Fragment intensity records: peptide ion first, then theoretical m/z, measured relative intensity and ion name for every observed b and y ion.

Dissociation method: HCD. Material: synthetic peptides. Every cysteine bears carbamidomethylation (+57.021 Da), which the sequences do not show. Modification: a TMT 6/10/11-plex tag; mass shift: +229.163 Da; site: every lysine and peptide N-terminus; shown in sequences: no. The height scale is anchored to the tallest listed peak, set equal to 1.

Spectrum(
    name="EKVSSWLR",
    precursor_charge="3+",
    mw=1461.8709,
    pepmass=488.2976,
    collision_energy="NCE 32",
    productMz=[175.119,288.203,358.739,359.213,408.273,451.789,474.282,495.305,552.840,561.314,588.345,644.887,648.346,747.415,989.603,1175.682],
    int=[0.86,0.03,0.12,0.07,0.11,0.14,0.10,0.70,0.21,0.05,1.00,0.57,0.11,0.07,0.03,0.01],
    assignment=["y1","y2","b2 2+","b1","b3 2+","b4 2+","y3","b5 2+","y7 2+","y4","b6 2+","b7 2+","y5","y6","b5","b6"]
)

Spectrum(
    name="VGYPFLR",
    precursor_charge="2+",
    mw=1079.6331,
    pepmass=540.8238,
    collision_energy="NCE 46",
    productMz=[175.119,288.203,329.239,386.260,435.271,532.324,549.323,646.376,695.388,752.409,793.445],
    int=[0.68,0.07,0.33,0.56,0.02,0.13,1.00,0.04,0.03,0.10,0.06],
    assignment=["y1","y2","b1","b2","y3","y4","b3","b4","y5","y6","b5"]
)

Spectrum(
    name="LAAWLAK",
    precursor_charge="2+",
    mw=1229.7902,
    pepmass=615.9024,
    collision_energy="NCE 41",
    productMz=[343.254,376.276,414.291,447.313,485.328,560.397,671.408,746.476,784.492,817.513,855.529,888.550],
    int=[0.88,1.00,0.85,0.73,0.98,0.53,0.65,0.40,0.37,0.28,0.19,0.34],
    assignment=["b1","y1","b2","y2","b3","y3","b4","y4","b5","y5","b6","y6"]
)

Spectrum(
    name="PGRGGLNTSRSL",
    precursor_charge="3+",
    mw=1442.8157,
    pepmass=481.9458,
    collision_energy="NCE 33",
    productMz=[132.102,219.134,270.676,384.244,441.261,462.267,491.785,535.301,563.315,677.358,904.485],
    int=[0.50,0.75,0.75,0.50,0.75,1.00,0.75,0.75,0.75,1.00,0.25],
    assignment=["y1","y2","b3 2+","b2","b7 2+","y4","b8 2+","b9 2+","y5","y6","y9"]
)

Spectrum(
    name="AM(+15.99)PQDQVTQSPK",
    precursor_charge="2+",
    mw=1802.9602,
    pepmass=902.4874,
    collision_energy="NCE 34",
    productMz=[301.207,376.276,448.243,473.328,560.361,673.354,678.870,688.419,752.387,788.381,789.467,888.535,916.440,1015.508,1016.594,1116.556,1131.621,1244.614,1331.646,1356.732],
    int=[0.34,0.12,0.41,1.00,0.36,0.03,0.06,0.11,0.02,0.16,0.21,0.07,0.05,0.05,0.17,0.01,0.04,0.02,0.03,0.09],
    assignment=["b1","y1","b2","y2","y3","b4","y10 2+","y4","y11 2+","b5","y5","y6","b6","b7","y7","b8","y8","b9","b10","y10"]
)

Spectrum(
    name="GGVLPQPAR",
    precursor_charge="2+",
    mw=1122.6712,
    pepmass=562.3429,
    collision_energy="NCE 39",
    productMz=[175.119,246.156,287.192,343.209,344.213,443.282,471.267,556.366,568.320,653.418,681.404,780.473,781.477,837.494,949.567],
    int=[0.48,0.02,0.06,0.15,0.11,0.47,0.01,1.00,0.25,0.03,0.08,0.03,0.32,0.04,0.07],
    assignment=["y1","y2","b1","y3","b2","b3","y4","b4","y5","b5","y6","y7","b6","y8","b8"]
)

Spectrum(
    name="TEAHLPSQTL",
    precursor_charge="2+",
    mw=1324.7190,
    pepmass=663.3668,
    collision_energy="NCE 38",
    productMz=[132.102,233.150,331.218,361.208,391.224,439.750,448.240,460.260,483.266,531.298,545.293,547.296,597.819,658.377,668.357,781.441,965.525],
    int=[0.05,0.06,0.03,0.03,0.19,0.04,0.01,0.15,0.07,0.47,0.15,0.04,0.01,0.02,1.00,0.43,0.01],
    assignment=["y1","y2","b1","y3","b5 2+","b6 2+","y4","b2","b7 2+","b3","y5","b8 2+","b9 2+","y6","b4","b5","b7"]
)

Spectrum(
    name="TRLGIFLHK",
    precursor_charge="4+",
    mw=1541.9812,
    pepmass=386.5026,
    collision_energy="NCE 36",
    productMz=[244.163,257.171,313.713,329.216,331.218,376.276,385.758,387.247,459.292,472.300,487.319,513.335,515.834,584.364,626.419,657.424,770.509,773.487,917.577,1030.661],
    int=[0.06,0.40,0.03,0.22,0.02,1.00,0.36,0.02,0.60,0.02,0.01,0.37,0.16,0.02,0.04,0.04,0.12,0.01,0.14,0.01],
    assignment=["b2 2+","y2 2+","y3 2+","b4 2+","b1","y1","b5 2+","y4 2+","b6 2+","y6 2+","b2","y2","b7 2+","b8 2+","y3","b4","b5","y4","b6","b7"]
)

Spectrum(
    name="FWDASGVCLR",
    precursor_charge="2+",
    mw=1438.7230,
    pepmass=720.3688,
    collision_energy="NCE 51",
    productMz=[175.119,288.203,377.239,448.234,563.318,604.324,678.345,691.356,749.382,762.393,836.414,893.435],
    int=[0.95,0.17,0.60,0.07,0.16,0.05,1.00,0.05,0.22,0.26,0.17,0.18],
    assignment=["y1","y2","b1","y3","b2","y5","b3","y6","b4","y7","b5","b6"]
)